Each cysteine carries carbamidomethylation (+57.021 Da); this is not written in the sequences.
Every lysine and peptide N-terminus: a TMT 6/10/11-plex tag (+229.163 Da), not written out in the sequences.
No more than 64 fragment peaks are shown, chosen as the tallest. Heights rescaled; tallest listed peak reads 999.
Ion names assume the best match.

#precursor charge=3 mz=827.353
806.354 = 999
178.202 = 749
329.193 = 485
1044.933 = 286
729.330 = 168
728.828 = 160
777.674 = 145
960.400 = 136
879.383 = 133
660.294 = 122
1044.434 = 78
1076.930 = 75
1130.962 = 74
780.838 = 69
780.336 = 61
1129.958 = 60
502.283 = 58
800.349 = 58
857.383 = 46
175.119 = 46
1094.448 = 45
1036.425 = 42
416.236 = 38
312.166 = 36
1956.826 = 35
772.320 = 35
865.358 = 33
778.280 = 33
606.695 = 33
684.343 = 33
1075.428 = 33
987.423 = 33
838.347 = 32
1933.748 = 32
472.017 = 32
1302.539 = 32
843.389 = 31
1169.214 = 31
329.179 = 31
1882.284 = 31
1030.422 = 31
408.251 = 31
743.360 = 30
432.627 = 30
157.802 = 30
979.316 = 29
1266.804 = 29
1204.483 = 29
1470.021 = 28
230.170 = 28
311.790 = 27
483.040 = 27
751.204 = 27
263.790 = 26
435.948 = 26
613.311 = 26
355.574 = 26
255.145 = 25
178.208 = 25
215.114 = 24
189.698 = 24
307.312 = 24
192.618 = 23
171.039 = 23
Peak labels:
- y1 +R, 175.12
- y3 +GP, 329.19
- y6 +SED, 660.29
- y9 +GQD, 960.40
- y10 +D, 1075.43
- y14^2+, 780.34
- b2 +GE, 416.24
- b5 +NM[Oxidation]E, 806.35
- y2-NH3, 255.15
- y3-NH3, 312.17
- y17-NH3, 1933.75
- b4-CH4SO, 613.31
- b6-CH4SO, 857.38
- a3, 502.28
- whole tag, 230.17
- y14^2+ isotope, 780.84
Proposed peptide: GENM[Oxidation]EDRAQEDGQDSEDGPR (good)
Matched intensity: 42%
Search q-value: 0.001
Species: Mus musculus
Observed mass: 2479.037 Da
Order not shown by the fragments: G1-E2, N3-E5, R7-E10, G12-D14, S15-D17, G18-P19

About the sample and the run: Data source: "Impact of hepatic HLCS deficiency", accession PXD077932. The sample under study is from Mus musculus. Conditions of this sample: run type: fraction series; material: liver; genotype: Hlcs floxed; time: 24 h fasted; tmt mix: eGFP-injected control and iCre-injected Hlcs liver knockout; fraction: 14. The protein sample was treated with trypsin for digestion. Instrument and fragmentation method: Orbitrap Fusion Lumos, HCD.